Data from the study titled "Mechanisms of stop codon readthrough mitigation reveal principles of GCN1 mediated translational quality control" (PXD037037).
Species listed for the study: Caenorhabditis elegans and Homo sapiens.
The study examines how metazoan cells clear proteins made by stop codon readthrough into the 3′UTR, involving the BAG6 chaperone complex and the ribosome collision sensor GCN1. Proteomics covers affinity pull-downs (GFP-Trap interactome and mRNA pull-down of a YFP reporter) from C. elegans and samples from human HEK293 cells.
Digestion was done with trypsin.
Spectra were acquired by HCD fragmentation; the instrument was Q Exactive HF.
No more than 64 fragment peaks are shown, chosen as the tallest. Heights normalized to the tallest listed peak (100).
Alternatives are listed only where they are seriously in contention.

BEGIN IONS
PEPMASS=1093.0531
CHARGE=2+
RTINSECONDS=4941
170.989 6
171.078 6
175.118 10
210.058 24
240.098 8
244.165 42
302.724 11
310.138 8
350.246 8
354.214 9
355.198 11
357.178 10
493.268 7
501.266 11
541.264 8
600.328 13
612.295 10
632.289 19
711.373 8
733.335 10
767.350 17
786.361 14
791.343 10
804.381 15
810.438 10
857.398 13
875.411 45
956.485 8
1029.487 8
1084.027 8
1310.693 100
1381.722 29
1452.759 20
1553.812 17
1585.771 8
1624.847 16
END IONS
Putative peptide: KSESEATAAPASVEQVVEQPK [high, 90%]
Elemental formula: C92H153N25O36; Theoretical neutral mass: 2184.0910 Da; Explained intensity: 73%; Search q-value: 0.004; Neutral mass: 2184.092 Da; Order not fixed by the main ion series: K1-E5, P10-V16, E18-Q19, P20-K21
Fragment matches: 244.165 -> y2 +PK | 501.266 -> y4 +EQ | 600.328 -> y5 +V | 1310.693 -> y12 | 1381.722 -> y13 +A | 1452.759 -> y14 +A | 1553.812 -> y15 +T | 1624.847 -> y16 +A | 632.289 -> b6 | 733.335 -> b7 +T | 804.381 -> b8 +A | 875.411 -> b9 +A | 1585.771 -> b16 | 354.214 -> y3-H2O | 355.198 -> y3-NH3 | 810.438 -> y7-NH3 | 786.361 -> b8-H2O | 857.398 -> b9-H2O | 357.178 -> internal-VEQ | 612.295 -> internal-PASVEQ